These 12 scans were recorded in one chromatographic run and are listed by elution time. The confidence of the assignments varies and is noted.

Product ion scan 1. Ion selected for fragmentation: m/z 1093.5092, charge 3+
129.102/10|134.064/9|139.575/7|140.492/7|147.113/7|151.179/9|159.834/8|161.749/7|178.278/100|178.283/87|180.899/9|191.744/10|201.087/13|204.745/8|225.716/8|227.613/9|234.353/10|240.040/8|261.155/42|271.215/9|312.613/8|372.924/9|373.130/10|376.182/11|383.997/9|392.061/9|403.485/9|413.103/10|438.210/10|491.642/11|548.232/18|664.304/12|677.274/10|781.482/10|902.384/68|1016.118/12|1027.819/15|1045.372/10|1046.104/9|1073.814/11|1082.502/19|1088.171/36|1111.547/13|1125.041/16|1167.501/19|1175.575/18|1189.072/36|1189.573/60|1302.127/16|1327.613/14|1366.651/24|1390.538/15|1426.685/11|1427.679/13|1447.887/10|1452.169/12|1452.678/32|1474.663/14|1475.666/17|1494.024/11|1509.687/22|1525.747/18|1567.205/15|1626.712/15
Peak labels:
- y_1, 147.113
- y_2, 261.155
- y_3, 376.182
- y_5, 548.232
- y_6, 677.274
- y_8, 902.384
- y_10, 1167.501
- b_2, 201.087
- b_11, 1327.613
- b_11²⁺, 664.304
- b_12, 1426.685
- b_13, 1525.747
- b_20²⁺, 1125.041
- b_21²⁺, 1189.072
- b_26²⁺, 1452.169
- b_27²⁺, 1509.687
- y_1-H2O, 129.102
- y_26-NH3²⁺, 1474.663
- int(TAHQ), 438.210
- b_21²⁺+i, 1189.573
- b_12+i, 1427.679
- b_26²⁺+i, 1452.678
Top hit: AEIENNLEREEVVQGQTTAHQPQEGDDNK (good)
Modifications: none; Protein: Protein translocase subunit SecA (secA, P28366); Taxon: Bacillus subtilis

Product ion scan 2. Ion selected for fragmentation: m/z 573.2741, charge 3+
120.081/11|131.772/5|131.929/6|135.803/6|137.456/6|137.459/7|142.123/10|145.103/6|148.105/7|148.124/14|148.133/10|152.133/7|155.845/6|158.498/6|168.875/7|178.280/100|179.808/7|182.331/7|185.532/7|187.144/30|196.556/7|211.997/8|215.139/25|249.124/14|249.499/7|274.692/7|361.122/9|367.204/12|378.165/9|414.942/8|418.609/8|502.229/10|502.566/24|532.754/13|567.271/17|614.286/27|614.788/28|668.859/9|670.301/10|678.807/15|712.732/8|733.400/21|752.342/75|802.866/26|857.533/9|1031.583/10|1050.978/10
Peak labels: -
Top hit: unassigned

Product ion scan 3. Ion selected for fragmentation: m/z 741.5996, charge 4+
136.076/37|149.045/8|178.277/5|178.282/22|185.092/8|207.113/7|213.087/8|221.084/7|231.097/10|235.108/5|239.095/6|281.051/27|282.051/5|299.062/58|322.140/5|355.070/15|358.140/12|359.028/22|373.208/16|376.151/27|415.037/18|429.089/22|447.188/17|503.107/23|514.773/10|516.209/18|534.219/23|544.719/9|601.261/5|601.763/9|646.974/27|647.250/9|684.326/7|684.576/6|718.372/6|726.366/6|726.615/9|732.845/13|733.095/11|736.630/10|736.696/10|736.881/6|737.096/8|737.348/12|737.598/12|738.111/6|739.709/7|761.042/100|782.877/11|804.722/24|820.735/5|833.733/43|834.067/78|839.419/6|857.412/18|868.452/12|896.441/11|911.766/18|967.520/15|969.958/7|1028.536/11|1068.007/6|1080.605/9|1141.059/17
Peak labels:
- y_3, 373.208
- y_8, 868.452
- y_9, 967.520
- y_10, 1080.605
- y_20²⁺, 1141.059
- y_20³⁺, 761.042
- y_21³⁺, 804.722
- y_22³⁺, 833.733
- y_23³⁺, 857.412
- y_24³⁺, 911.766
- b_2, 231.097
- b_2-H2O, 213.087
- b_3-H2O, 376.151
- b_4-H2O, 447.188
- b_5-H2O, 534.219
- p-H2O⁴⁺, 737.096
- p-NH3⁴⁺, 737.348
- int(YA-CO), 207.113
- int(YA), 235.108
- int(YAS), 322.140
- Y immonium, 136.076
- p-NH3⁴⁺+i, 737.598
- y_22³⁺+i, 834.067
Top hit: ETYASMPEDERENAM(ox)LIVSAHSLPEK (good)
Modifications: oxidation on M15; Protein: Coproporphyrin III ferrochelatase (cpfC, P32396); Taxon: Bacillus subtilis

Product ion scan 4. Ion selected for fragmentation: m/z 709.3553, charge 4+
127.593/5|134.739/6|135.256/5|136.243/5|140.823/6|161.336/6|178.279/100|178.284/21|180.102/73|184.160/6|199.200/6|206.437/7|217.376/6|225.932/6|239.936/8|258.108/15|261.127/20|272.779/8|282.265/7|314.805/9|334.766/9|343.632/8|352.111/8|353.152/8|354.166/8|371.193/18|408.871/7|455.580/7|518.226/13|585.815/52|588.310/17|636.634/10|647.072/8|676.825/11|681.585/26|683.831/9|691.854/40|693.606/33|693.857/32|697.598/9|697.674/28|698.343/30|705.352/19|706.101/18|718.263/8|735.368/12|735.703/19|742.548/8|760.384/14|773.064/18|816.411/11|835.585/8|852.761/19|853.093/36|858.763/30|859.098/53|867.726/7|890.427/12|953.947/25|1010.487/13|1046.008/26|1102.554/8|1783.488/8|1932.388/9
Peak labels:
- y_5, 588.310
- y_10²⁺, 585.815
- y_12²⁺, 691.854
- y_13²⁺, 760.384
- y_16²⁺, 953.947
- y_17²⁺, 1010.487
- y_18²⁺, 1046.008
- y_18³⁺, 697.674
- y_19²⁺, 1102.554
- y_19³⁺, 735.368
- y_20³⁺, 773.064
- y_22³⁺, 858.763
- b_2, 261.127
- b_4, 518.226
- int(QEL), 371.193
- y_19³⁺+i, 735.703
- y_22³⁺+i, 859.098
Top hit: LM(ox)QELIAIEEEHPDLRTPDSPTQR (good)
Modifications: oxidation on M2; Protein: DNA ligase (ligA, O31498); Taxon: Bacillus subtilis

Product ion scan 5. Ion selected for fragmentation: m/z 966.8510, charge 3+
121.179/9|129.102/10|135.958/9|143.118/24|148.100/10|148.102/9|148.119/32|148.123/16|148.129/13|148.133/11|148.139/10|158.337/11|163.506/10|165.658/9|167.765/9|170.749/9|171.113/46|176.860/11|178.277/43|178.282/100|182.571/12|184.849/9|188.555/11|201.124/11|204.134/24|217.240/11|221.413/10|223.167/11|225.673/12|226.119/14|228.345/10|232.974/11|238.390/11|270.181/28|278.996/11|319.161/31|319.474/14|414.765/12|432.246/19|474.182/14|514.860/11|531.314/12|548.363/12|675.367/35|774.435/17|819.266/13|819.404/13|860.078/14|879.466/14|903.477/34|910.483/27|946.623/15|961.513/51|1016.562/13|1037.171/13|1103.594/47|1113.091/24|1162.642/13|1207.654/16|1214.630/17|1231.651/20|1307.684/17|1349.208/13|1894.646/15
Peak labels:
- y_2, 204.134
- y_3, 319.161
- y_4, 432.246
- y_5, 531.314
- y_7, 675.367
- y_8, 774.435
- y_9, 903.477
- y_10, 1016.562
- y_11, 1103.594
- y_12, 1231.651
- b_2, 171.113
- b_3, 270.181
- y_1-H2O, 129.102
- y_12-NH3, 1214.630
- a_2, 143.118
- int(ESEQ), 474.182
Top hit: AVVESEQANKKQELLQSLEVGSVLDGK (good)
Modifications: none; Protein: Small ribosomal subunit protein bS1 homolog (ypfD, P38494); Taxon: Bacillus subtilis

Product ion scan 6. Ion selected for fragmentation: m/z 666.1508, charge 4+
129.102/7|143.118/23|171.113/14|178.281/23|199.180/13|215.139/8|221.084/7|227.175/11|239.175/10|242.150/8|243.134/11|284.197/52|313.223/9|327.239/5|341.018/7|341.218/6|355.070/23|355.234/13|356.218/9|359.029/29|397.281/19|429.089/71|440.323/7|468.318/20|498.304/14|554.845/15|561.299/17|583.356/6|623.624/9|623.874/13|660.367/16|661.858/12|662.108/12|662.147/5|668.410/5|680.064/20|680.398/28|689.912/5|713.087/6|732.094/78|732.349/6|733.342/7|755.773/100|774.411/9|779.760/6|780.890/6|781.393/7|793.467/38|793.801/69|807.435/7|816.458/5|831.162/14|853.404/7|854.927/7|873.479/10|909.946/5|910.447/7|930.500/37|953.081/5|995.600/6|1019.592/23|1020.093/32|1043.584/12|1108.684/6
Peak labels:
- y_6, 561.299
- y_7, 660.367
- y_9, 816.458
- y_10, 873.479
- y_11, 930.500
- y_12, 1043.584
- y_22²⁺, 1019.592
- y_22³⁺, 680.064
- y_23³⁺, 713.087
- y_24³⁺, 732.094
- y_25³⁺, 755.773
- y_26³⁺, 793.467
- y_27³⁺, 831.162
- y_27⁴⁺, 623.624
- b_2, 171.113
- b_3, 284.197
- b_4, 397.281
- b_5, 468.318
- y_1-H2O, 129.102
- a_2, 143.118
- a_5, 440.323
- int(IL-CO), 199.180
- int(TI), 215.139
- int(IL), 227.175
- int(LAG), 242.150
- int(LAGV), 341.218
- int(LLAG), 355.234
- y_27⁴⁺+i, 623.874
- y_22³⁺+i, 680.398
- y_26³⁺+i, 793.801
- y_22²⁺+i, 1020.093
Top hit: GILLAGVPGVSRGKVTIIGGGVVGTNAAK (good)
Modifications: none; Protein: Alanine dehydrogenase (ald, Q08352); Taxon: Bacillus subtilis

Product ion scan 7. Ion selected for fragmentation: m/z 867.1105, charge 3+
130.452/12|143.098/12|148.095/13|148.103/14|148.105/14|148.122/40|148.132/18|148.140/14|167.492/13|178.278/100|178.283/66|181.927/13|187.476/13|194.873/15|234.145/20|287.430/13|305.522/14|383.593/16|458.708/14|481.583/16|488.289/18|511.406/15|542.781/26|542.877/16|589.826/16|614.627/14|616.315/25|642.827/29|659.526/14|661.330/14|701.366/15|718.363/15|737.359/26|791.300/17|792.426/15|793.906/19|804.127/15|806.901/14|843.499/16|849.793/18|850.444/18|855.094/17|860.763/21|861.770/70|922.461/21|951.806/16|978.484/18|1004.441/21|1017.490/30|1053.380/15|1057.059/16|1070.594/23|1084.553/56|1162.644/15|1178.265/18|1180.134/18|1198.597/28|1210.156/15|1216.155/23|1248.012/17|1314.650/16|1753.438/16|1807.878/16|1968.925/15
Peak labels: -
Top hit: no confident match

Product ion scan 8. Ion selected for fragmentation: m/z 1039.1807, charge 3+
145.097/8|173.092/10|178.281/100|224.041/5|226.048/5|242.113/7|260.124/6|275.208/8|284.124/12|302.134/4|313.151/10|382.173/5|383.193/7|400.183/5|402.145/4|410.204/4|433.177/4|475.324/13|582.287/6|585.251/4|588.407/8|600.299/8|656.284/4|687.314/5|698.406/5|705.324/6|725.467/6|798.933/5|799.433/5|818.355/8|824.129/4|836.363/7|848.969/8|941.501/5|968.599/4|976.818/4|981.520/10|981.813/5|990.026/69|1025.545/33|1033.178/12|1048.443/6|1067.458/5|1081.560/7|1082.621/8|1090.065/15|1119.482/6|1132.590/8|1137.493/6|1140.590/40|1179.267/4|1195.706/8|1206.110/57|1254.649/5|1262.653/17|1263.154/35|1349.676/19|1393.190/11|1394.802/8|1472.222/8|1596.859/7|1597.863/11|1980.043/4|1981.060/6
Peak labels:
- y_2, 275.208
- y_4, 475.324
- y_5, 588.407
- y_6, 725.467
- y_9, 1082.621
- y_10, 1195.706
- y_12, 1394.802
- y_14, 1596.859
- y_14²⁺, 798.933
- y_17²⁺, 941.501
- y_18²⁺, 990.026
- y_19²⁺, 1025.545
- y_20²⁺, 1090.065
- y_21²⁺, 1140.590
- y_22²⁺, 1206.110
- y_23²⁺, 1262.653
- y_24²⁺, 1349.676
- y_25²⁺, 1393.190
- y_27²⁺, 1472.222
- b_2, 173.092
- b_3, 260.124
- b_7, 705.324
- b_8, 836.363
- b_11, 1137.493
- y_18-NH3²⁺, 981.520
- y_20-NH3²⁺, 1081.560
- b_3-H2O, 242.113
- b_4-H2O, 313.151
- b_5-H2O, 400.183
- b_7-H2O, 687.314
- b_8-H2O, 818.355
- b_10-H2O, 1048.443
- b_11-H2O, 1119.482
- a_2, 145.097
- p-H2O³⁺, 1033.178
- int(PGE), 284.124
- int(TEA), 302.134
- int(PGEV), 383.193
- int(MTEA), 433.177
- int(PGEVSD), 585.251
- y_14²⁺+i, 799.433
- y_23²⁺+i, 1263.154
- y_14+i, 1597.863
Top hit: TASASC[+71.0371]LMTEAPGEVSDAQLDELHLSIKK (good)
Protein: Aspartate--tRNA(Asp/Asn) ligase (aspS, O32038); Taxon: Bacillus subtilis

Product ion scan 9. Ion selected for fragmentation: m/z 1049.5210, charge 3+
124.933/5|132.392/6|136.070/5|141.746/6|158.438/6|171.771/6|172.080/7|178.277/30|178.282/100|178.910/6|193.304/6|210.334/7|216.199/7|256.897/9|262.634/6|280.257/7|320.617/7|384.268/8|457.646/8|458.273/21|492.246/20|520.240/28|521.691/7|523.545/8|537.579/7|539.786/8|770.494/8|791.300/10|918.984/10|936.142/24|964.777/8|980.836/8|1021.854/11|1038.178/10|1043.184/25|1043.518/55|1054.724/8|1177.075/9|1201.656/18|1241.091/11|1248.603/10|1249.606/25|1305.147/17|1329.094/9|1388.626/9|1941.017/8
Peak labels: -
Top hit: no reliable match

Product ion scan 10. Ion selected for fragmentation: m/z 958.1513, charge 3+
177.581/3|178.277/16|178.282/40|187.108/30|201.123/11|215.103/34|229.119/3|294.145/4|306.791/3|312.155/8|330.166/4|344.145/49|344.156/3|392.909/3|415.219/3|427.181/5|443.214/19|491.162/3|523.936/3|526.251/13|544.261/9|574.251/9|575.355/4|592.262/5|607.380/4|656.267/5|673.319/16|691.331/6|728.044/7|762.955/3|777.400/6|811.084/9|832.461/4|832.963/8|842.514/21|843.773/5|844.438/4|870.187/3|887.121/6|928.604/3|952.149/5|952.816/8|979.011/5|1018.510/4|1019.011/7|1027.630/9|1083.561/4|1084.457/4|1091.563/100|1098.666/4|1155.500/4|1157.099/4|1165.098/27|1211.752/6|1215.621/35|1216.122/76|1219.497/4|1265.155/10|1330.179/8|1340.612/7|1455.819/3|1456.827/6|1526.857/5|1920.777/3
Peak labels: -
Top hit: not identified

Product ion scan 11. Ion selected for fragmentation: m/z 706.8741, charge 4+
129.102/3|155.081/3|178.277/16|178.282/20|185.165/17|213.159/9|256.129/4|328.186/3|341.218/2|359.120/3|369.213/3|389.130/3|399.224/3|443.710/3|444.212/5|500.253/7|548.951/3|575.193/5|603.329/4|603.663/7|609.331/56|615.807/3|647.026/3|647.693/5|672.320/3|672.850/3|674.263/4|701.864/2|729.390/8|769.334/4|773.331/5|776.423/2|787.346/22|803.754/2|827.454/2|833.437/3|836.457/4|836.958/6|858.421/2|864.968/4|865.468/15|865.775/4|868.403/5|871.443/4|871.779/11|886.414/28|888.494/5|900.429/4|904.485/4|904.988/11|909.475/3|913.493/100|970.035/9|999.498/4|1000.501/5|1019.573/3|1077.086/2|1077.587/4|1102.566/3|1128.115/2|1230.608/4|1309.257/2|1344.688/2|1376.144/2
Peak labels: -
Top hit: unidentified

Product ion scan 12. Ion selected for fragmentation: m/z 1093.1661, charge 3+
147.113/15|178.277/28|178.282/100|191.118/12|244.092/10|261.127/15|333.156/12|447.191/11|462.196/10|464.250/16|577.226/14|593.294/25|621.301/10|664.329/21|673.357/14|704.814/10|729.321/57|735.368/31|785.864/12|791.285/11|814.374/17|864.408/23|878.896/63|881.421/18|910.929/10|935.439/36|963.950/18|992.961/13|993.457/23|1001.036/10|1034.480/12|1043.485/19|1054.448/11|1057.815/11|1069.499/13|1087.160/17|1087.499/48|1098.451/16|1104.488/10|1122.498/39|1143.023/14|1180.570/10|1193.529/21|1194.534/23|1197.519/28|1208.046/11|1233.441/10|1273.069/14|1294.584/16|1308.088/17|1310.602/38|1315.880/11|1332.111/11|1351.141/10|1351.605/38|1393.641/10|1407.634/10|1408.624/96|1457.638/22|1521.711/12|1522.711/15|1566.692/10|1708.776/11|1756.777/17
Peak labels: -
Top hit: unknown

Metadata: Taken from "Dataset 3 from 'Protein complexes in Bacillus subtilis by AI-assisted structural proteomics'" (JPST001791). Sampled organism(s): Bacillus subtilis subsp. subtilis str. 168. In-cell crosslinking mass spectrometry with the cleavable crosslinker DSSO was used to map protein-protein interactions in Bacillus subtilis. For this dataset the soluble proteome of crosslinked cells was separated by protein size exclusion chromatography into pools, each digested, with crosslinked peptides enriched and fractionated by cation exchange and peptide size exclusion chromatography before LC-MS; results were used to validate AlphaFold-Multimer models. Cells crosslinked in suspension with DSSO, lysed; soluble proteome fractionated by protein SEC into pools; tryptic digestion; crosslinked peptides enriched by SCX and separated by peptide SEC; Orbitrap Fusion Lumos or Q Exactive HF LC-MS/MS. Conditions of this sample: strain: 168; material: cells, soluble proteome; treatment: in-cell crosslinking with DSSO; extract: crosslinked peptides enriched by cation exchange and size exclusion chromatography. Peptides were produced with trypsin as the protease. Mass spectrometer used: Orbitrap Fusion Lumos.